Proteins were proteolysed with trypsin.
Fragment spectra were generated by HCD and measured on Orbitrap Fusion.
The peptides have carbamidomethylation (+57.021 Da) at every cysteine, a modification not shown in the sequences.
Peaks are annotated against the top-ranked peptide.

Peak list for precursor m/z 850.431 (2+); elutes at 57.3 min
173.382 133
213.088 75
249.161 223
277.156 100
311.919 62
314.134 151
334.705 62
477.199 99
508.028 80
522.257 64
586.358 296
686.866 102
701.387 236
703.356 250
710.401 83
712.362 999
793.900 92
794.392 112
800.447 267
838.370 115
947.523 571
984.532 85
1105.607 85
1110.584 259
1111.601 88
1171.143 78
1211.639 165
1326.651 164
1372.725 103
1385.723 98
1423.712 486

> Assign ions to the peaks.
  586.358 y6
  701.387 y7 +D
  800.447 y8 +V
  947.523 y9 +F
  1110.584 y10 +Y
  1211.639 y11 +T
  1326.651 y12 +D
  1423.712 y13 +P
  712.362 y13^2+
  793.900 y14^2+ +Y
  277.156 b2 +LY
  703.356 y13-18^2+
  249.161 a2
  213.088 internal-PD
  314.134 internal-PDT
  477.199 internal-YPDT

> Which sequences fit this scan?
1. LYPDTYFVDPLGTAK (high)

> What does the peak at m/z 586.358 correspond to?
What appears at m/z 586.358 is y6, namely the last 6 residues (PLGTAK), charge 1+.

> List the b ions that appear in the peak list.
b2.

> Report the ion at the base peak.
Assignment for m/z 712.362: y13^2+, i.e. the last 13 residues (PDTYFVDPLGTAK), charge 2+.

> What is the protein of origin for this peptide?
Endolytic murein transglycosylase (mltG, A0A0D8FXI7), residues 162 to 176.